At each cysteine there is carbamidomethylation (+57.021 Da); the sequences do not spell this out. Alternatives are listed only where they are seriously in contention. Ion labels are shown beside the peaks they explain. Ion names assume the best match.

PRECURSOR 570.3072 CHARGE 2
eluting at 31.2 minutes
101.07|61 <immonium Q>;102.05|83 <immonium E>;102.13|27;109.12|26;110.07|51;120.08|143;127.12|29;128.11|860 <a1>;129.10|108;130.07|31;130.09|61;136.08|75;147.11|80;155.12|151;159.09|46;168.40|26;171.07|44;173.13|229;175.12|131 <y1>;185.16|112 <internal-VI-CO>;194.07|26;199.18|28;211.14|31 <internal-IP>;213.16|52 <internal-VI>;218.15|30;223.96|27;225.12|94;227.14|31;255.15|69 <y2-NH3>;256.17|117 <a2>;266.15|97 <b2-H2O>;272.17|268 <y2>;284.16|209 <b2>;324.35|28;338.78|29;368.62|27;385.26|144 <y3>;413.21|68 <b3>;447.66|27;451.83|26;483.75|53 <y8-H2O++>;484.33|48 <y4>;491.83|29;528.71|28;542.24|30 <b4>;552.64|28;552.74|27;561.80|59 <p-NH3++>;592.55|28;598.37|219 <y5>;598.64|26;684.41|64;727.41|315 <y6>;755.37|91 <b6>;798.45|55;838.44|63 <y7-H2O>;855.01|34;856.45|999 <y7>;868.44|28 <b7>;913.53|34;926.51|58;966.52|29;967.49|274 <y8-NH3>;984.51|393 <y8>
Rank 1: [Acetyl]-IQEENVIPR, probability 99%
Formula: C49H82N14O17 | Calculated mass: 1138.5982 Da | Mass error: +1.4 ppm | Intensity explained: 72% | Bond coverage: 8 of 8 | Protein: Leucine-rich PPR motif-containing protein, mitochondrial (LRPPRC, P42704) | Position in protein: 981-989 | Species: Homo sapiens

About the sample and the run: This one is from Homo sapiens. Digest: trypsin. Fragmented by HCD.